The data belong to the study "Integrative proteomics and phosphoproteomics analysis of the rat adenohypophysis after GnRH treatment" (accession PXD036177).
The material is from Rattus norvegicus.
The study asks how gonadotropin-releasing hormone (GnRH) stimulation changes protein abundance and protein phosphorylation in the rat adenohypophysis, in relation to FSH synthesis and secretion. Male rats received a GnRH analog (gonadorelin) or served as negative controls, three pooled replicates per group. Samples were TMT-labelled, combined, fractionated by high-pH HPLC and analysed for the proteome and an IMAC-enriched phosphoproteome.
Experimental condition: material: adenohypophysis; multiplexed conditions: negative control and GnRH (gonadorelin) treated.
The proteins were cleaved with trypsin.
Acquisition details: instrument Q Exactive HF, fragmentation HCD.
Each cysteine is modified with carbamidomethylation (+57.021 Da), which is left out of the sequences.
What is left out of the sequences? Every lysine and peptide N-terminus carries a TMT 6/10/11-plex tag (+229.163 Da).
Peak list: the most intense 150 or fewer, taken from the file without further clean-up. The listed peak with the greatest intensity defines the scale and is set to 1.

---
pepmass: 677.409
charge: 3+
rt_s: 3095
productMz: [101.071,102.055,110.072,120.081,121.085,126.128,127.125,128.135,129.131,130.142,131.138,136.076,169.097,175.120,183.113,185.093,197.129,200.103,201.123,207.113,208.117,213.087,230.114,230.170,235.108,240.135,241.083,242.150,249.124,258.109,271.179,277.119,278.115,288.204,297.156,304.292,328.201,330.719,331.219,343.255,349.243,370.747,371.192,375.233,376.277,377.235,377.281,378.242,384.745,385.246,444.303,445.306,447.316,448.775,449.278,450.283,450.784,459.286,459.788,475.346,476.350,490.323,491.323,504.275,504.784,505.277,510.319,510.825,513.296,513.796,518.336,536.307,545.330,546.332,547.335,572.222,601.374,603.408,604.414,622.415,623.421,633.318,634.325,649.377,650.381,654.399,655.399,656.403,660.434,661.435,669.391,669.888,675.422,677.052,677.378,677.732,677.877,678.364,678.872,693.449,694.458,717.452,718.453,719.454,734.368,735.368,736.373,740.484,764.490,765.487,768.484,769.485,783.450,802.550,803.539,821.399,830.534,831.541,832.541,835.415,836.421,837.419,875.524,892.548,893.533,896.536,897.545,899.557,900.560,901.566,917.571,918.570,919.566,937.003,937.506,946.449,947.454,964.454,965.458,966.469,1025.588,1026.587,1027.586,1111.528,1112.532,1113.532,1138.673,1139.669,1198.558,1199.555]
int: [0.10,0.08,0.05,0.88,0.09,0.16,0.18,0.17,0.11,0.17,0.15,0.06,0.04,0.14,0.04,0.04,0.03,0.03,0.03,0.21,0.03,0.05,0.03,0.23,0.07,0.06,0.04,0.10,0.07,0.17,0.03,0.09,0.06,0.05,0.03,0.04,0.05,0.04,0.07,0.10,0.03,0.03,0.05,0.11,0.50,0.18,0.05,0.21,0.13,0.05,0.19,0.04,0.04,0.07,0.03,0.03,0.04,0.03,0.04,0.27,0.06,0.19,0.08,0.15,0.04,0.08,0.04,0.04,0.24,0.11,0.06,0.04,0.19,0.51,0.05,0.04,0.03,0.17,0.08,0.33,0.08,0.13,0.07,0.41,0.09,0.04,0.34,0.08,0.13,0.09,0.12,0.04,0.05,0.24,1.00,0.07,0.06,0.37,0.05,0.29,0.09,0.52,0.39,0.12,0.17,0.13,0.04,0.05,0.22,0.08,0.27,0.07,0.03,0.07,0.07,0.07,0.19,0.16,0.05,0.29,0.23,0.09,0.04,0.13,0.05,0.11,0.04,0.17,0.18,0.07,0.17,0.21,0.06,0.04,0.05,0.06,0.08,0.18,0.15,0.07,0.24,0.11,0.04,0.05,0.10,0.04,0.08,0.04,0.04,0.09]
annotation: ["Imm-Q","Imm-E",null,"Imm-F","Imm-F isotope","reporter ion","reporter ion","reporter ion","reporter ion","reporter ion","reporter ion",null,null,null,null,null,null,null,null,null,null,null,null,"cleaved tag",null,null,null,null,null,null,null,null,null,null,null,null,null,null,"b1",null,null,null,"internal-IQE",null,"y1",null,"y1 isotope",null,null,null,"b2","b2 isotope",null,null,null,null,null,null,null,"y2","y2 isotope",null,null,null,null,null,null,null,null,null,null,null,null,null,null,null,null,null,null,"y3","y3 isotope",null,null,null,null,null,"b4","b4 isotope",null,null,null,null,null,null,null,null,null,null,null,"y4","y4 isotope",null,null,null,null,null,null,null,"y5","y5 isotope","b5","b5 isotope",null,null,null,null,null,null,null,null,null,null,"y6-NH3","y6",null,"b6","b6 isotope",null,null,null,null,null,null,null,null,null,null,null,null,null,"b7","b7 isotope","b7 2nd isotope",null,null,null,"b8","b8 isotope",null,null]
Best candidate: TLPNIQEIQAAFVK
Chance of being right: 99%
PTMs: only the fixed ones
Monoisotopic mass: 2029.1978 Da
Intensity explained: 33%
Taxon: Rattus norvegicus
Residues the ladder does not order: P3-N4
Another precursor seems to contribute: LFIGGLSFETTEESLR (3+), giving y1 = 175.120 | y2 = 288.204 | y3 = 375.233 | b2 = 490.323 | b3 = 603.408 | y5 = 633.318 | b4 = 660.434 | b5 = 717.452 | y6 = 734.368 | b6 = 830.534 | y7 = 835.415 | b7 = 917.571 | y9 = 1111.528 | y10 = 1198.558